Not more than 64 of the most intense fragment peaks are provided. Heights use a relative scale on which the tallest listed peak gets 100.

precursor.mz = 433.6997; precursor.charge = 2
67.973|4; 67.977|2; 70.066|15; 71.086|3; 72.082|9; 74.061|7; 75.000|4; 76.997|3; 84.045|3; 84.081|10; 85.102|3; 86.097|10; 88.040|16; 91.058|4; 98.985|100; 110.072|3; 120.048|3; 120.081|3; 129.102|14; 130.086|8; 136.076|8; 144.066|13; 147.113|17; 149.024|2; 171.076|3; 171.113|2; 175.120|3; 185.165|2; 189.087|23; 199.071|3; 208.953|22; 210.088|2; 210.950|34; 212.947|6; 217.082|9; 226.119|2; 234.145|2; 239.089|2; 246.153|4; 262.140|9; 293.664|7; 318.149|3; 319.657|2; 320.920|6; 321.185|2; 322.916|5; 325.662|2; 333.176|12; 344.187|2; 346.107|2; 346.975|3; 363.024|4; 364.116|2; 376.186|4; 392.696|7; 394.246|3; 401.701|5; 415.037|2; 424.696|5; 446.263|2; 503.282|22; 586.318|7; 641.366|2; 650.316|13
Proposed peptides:
* DTM[+15.9949]GIADK (prob. 99%)
Modified residues: oxidation on M3; Formula: C34H59N9O15S; Monoisotopic mass: 865.3851 Da; Error: -0.3 ppm; Explained intensity: 42%; Backbone bonds with an ion: 7 of 7; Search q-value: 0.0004; Source protein: PHD finger protein 3 (PHF3, Q92576); Location: 379-386; Measured neutral mass: 865.385 Da
Fragment matches:
* 74.061 = immonium T
* 84.081 = immonium K-NH3
* 86.097 = immonium L/I
* 88.040 = a(1)
* 129.102 = y(1)-H2O
* 130.086 = y(1)-NH3
* 147.113 = y(1)
* 189.087 = a(2)
* 199.071 = b(2)-H2O
* 217.082 = b(2)
* 262.140 = y(2)
* 293.664 = y(6)-CH4SO²⁺
* 318.149 = M[+15.9949]GI internal
* 325.662 = y(6)²⁺
* 333.176 = y(3)
* 344.187 = y(7)-CH4SO²⁺
* 346.107 = b(3)-H2O
* 364.116 = b(3)
* 376.186 = y(7)²⁺
* 401.701 = precursor-CH4SO²⁺
* 424.696 = precursor-H2O²⁺
* 446.263 = y(4)
* 503.282 = y(5)
* 586.318 = y(6)-CH4SO
* 650.316 = y(6)

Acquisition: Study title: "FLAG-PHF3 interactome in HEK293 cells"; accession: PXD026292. Species sampled: Homo sapiens. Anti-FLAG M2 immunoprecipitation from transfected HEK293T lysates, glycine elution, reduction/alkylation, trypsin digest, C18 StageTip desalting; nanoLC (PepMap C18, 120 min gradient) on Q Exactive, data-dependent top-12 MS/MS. Sample conditions: strain: HEK293T; material: cells (anti-FLAG immunoprecipitate); time: 48 h after transfection. The digesting enzyme was trypsin. These are HCD spectra acquired on Q Exactive.